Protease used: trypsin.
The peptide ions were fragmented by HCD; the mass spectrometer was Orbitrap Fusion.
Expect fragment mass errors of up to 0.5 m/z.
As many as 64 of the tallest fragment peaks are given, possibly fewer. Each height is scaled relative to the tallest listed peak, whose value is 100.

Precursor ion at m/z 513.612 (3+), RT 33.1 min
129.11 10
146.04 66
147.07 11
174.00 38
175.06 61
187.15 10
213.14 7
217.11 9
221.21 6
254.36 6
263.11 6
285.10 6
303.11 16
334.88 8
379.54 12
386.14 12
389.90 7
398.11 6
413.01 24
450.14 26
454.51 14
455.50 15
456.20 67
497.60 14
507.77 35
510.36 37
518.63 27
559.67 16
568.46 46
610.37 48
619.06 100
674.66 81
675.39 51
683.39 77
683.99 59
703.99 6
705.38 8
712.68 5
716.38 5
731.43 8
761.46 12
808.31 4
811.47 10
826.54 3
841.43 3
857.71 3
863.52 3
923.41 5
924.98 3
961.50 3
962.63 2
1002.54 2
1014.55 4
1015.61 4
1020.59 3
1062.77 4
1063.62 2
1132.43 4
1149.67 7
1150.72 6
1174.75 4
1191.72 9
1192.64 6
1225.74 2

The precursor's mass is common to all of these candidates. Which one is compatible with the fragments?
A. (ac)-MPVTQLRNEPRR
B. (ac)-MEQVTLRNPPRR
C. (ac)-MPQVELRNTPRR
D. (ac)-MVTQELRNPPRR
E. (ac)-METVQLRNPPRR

(ac)-METVQLRNPPRR, choice E. Matched b and y ions per candidate: 4 for A, 10 for B, 3 for C, 8 for D and 12 for E.

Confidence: 99%
Fragment assignments: 175.06 y1, 263.11 y4++, 398.11 y6++, 454.51 y7++, 518.63 y8++, 568.46 y9++, 379.54 y9+++, 619.06 y10++, 413.01 y10+++, 456.20 y11+++, 174.00 b1, 303.11 b2, 1014.55 b8, 285.10 b2-H2O, 386.14 b3-H2O, 146.04 a1